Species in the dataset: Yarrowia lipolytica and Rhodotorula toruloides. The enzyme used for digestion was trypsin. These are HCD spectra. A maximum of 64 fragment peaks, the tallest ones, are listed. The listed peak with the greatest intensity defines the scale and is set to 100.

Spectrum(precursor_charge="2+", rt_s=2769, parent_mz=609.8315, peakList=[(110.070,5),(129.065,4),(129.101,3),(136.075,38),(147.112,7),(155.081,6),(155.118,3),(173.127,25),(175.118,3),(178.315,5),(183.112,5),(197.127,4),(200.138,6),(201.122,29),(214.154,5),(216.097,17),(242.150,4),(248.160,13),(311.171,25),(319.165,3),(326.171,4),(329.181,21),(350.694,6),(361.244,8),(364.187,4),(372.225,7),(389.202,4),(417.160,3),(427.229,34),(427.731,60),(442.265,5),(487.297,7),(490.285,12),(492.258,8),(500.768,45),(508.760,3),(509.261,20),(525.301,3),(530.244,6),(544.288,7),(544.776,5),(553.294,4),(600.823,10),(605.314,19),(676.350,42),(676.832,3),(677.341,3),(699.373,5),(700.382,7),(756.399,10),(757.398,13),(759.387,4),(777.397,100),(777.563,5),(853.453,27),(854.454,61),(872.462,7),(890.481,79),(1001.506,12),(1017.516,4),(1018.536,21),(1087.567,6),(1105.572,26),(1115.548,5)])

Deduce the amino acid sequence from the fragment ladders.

The precursor is at m/z 609.8315, its charge is 2+, and its neutral mass is 1217.648 Da.

y series, reading in from the C-terminus, initial value water plus a proton (19.018):
y1 147.112: +128.094 = K
y2 248.160: +101.048 = T
y3 361.244: +113.084 = L/I
y4 490.285: +129.041 = E
y5 605.314: +115.029 = D
y6 676.350: +71.036 = A
y7 777.397: +101.047 = T
y8 890.481: +113.084 = L/I
y9 1018.536: +128.055 = Q
y10 1105.572: +87.036 = S
Last y -> MH+ (whole peptide): 113.08 = L/I

b series | from N-terminus | start H+ (1.007):
b2 201.122: +200.115 = a mass that would fit L/I + S, or T + V
b3 329.181: +128.059 = Q
b4 442.265: +113.084 = L/I

The peptide comes out as LSQLTADELTK, calculated mass 1217.650 Da. Note that the steps do not separate L from I.

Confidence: secure
Peak assignments: {"129.101": "y1-H2O", "147.112": "y1", "173.127": "a2", "183.112": "b2-H2O", "201.122": "b2", "214.154": "internal-QL-CO", "216.097": "internal-SQ", "242.150": "internal-QL", "248.160": "y2", "311.171": "b3-H2O", "329.181": "b3", "361.244": "y3", "389.202": "y7^2", "417.160": "internal-TADE", "442.265": "b4", "490.285": "y4", "500.768": "y9-H2O^2", "525.301": "b5-H2O", "544.288": "y10-H2O^2", "544.776": "y10-NH3^2", "553.294": "y10^2", "600.823": "prec-H2O^2", "605.314": "y5", "676.350": "y6", "759.387": "y7-H2O", "777.397": "y7", "872.462": "y8-H2O", "890.481": "y8", "1001.506": "y9-NH3", "1018.536": "y9", "1087.567": "y10-H2O", "1105.572": "y10"}